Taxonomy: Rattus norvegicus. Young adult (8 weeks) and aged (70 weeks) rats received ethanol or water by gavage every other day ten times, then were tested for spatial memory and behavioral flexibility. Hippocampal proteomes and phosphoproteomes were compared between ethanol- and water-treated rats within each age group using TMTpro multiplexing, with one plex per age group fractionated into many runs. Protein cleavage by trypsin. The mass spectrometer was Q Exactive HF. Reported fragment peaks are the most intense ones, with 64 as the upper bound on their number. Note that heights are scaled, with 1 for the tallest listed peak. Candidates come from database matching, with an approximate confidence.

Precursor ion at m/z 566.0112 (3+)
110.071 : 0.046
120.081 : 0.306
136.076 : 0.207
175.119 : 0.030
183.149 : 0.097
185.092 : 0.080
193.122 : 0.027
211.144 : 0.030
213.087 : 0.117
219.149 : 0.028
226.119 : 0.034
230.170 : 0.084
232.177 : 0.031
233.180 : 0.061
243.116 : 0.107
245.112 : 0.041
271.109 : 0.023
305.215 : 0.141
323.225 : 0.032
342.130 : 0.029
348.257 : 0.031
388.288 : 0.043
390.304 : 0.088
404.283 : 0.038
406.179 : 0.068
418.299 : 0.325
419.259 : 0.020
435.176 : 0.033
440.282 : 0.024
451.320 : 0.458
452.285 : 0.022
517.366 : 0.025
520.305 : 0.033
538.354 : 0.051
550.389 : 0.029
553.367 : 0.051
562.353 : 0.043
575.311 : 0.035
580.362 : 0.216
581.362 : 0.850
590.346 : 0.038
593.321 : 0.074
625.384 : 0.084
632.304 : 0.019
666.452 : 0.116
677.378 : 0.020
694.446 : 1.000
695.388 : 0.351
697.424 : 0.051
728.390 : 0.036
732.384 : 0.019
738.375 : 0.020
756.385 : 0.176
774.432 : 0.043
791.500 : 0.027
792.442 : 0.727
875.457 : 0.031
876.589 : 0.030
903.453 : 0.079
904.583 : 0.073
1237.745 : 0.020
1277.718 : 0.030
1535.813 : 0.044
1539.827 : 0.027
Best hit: (tmtpro)-IYIPLPDEK(tmtpro), secure
PTMs: a TMTpro tag on the N-terminus and a TMTpro tag on K9 | Molecular formula: C68[13C]14H132N12[15N]4O21 | Monoisotopic mass: 1695.0104 Da | Backbone bonds with an ion: 8 of 8 | Species: Rattus norvegicus | Observed mass: 1695.012 Da
Labelled peaks: imm Y 136.076, internal IP-CO 183.149, internal PD-CO 185.092, internal IP 211.144, internal PD 213.087, intact tag 305.215, internal PDE 342.130, a1+ 390.304, b1+ 418.299, y1+ 451.320, a2+ 553.367, y2-H2O+ 562.353, y2+ 580.362, b2+ 581.362, a3+ 666.452, y3-H2O+ 677.378, b3+ 694.446, y3+ 695.388, y4-H2O+ 774.432, b4+ 791.500, y4+ 792.442, a5+ 876.589, b5+ 904.583